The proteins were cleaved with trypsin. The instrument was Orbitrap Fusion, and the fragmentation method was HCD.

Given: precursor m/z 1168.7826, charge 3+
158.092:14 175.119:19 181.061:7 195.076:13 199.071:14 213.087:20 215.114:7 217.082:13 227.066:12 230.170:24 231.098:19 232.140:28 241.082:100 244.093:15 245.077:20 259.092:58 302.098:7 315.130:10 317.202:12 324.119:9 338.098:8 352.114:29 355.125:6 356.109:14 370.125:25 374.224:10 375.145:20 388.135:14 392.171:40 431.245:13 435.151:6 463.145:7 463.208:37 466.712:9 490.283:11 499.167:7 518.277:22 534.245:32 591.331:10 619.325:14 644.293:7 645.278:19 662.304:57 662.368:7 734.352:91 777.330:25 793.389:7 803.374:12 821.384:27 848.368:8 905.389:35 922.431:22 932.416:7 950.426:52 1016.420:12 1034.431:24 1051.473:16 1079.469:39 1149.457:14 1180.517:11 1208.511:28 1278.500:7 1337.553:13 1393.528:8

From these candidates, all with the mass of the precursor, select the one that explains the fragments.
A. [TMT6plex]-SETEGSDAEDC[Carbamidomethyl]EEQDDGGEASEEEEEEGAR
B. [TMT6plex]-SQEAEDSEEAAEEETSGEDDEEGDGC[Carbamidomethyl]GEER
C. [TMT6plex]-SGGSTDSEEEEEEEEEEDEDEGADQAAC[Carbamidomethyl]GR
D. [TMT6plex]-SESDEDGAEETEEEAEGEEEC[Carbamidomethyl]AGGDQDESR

C. How many b and y ions match? 2 for A, 2 for B, 24 for C and 4 for D.

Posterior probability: 99%
Fragment annotation:
y1-NH3+: 158.092
y1+: 175.119
internal TD-H2O: 199.071
y2-NH3+: 215.114
internal TD: 217.082
internal ED-H2O: 227.066
tag ion: 230.170
internal EE-CO: 231.098
y2+: 232.140
internal EE-H2O: 241.082
internal DQ: 244.093
internal ED: 245.077
internal EE: 259.092
internal DEG: 302.098
internal ADQ: 315.130
b1+: 317.202
internal EEE-H2O: 370.125
b2+: 374.224
y3-NH3+: 375.145
internal EEE: 388.135
y3+: 392.171
b3+: 431.245
y4+: 463.208
a4+: 490.283
b4+: 518.277
y5+: 534.245
a5+: 591.331
b5+: 619.325
y6-NH3+: 645.278
y6+: 662.304
b6+: 734.352
y7+: 777.330
a7+: 793.389
b7-H2O+: 803.374
b7+: 821.384
y8+: 848.368
y9+: 905.389
a8+: 922.431
b8-H2O+: 932.416
b8+: 950.426
y10-H2O+: 1016.420
y10+: 1034.431
a9+: 1051.473
b9+: 1079.469
y11+: 1149.457
a10+: 1180.517
b10+: 1208.511
y12+: 1278.500
b11+: 1337.553
y13+: 1393.528